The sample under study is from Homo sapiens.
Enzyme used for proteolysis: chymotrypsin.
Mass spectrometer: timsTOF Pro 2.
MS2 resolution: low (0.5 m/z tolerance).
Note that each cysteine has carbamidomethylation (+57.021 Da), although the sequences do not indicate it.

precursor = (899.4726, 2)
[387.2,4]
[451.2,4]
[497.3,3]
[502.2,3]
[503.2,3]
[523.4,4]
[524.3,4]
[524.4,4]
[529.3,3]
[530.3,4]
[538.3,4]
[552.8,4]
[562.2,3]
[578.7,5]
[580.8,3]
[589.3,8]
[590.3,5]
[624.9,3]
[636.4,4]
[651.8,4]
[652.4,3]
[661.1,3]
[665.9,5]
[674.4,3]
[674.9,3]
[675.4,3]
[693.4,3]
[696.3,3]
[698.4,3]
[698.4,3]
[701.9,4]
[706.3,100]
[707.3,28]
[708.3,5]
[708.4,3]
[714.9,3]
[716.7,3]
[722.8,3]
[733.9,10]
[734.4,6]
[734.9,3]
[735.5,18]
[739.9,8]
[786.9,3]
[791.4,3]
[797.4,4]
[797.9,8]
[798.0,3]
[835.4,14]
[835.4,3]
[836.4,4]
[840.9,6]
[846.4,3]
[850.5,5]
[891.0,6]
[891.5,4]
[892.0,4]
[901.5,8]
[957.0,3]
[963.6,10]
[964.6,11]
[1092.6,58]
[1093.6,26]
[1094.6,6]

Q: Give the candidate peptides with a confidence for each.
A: VPRAVLVDLEPGTMDSV
Estimated probability: 99%

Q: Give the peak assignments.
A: y4+ = 451.2; y7+ = 706.3; y8+ = 835.4; b5+ = 523.4; b6+ = 636.4; b7+ = 735.5; b8+ = 850.5; b9+ = 963.6; b10+ = 1092.6; b14++ = 739.9; y7+ isotope = 707.3; b10+ isotope = 1093.6